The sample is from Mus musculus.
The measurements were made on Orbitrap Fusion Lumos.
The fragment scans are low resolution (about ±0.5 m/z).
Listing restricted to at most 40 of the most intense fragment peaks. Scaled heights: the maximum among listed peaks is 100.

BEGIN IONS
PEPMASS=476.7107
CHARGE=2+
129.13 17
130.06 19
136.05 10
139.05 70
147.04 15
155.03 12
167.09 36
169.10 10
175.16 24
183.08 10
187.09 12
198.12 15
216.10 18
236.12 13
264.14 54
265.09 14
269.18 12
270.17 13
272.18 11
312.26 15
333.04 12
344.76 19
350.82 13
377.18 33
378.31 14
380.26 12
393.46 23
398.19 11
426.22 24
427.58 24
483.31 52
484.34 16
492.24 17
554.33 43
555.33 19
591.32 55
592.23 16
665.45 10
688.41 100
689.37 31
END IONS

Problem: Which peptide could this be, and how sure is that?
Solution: S[Phospho]PPVDTTR
How sure: very high, 99%
Competing matches: none close

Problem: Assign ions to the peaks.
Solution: 167.09 is b2-H3PO4, 175.16 is y1, 264.14 is b3-H3PO4, 265.09 is b2, 344.76 is y6^2+, 377.18 is y3, 393.46 is y7^2+, 492.24 is y4, 591.32 is y5, 592.23 is y5 13C, 688.41 is y6, 689.37 is y6 13C

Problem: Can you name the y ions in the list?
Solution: y1, y3, y4, y5, y6 and y7.